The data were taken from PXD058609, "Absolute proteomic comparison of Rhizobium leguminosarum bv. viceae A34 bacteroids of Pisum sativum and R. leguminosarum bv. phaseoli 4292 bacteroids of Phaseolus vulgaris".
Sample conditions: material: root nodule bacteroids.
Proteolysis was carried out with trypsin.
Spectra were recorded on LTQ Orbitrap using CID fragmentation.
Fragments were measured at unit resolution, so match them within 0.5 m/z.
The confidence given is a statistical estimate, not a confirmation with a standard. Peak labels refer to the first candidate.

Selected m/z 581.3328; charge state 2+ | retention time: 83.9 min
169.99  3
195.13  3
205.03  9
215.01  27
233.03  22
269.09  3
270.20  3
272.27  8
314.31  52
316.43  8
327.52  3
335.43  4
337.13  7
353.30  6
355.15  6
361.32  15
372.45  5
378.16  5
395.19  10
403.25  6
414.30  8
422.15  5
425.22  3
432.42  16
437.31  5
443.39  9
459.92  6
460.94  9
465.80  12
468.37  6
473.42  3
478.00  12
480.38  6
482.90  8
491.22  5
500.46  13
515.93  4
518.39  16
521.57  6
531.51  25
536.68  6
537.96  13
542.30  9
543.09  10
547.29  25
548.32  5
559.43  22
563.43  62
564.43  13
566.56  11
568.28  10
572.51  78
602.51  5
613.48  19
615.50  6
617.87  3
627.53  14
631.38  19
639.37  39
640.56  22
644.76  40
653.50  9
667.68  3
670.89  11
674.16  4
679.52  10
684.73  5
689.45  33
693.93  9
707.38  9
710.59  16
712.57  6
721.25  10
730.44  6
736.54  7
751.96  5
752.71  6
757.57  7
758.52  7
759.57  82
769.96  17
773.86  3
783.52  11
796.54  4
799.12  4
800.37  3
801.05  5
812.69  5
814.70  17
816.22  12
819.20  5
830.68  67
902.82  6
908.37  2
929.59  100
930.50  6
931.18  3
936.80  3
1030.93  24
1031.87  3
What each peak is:
m/z 361.32: y3 +TLK
m/z 432.42: y4 +A
m/z 531.51: y5 +V
m/z 644.76: y6 +I
m/z 759.57: y7 +D
m/z 830.68: y8 +A
m/z 929.59: y9 +V
m/z 1030.93: y10 +T
m/z 233.03: b2 +MT
m/z 403.25: b4 +VA
m/z 518.39: b5 +D
m/z 631.38: b6 +I
m/z 730.44: b7 +V
m/z 414.30: y4-H2O
m/z 627.53: y6-NH3
m/z 812.69: y8-H2O
m/z 314.31: b3-H2O
m/z 500.46: b5-H2O
m/z 613.48: b6-H2O
m/z 712.57: b7-H2O
m/z 783.52: b8-H2O
m/z 205.03: a2
m/z 572.51: precursor-H2O++
m/z 930.50: y9 13C
m/z 1031.87: y10 13C
Peptide: MTVADIVATLK (near certain)
Mods: none | Chemical formula: C51H92N12O16S | Calculated mass: 1160.6475 Da | Intensity explained: 49% | Bonds covered: 8 of 10 | Measured neutral mass: 1160.651 Da | Order taken from the database: T9-K11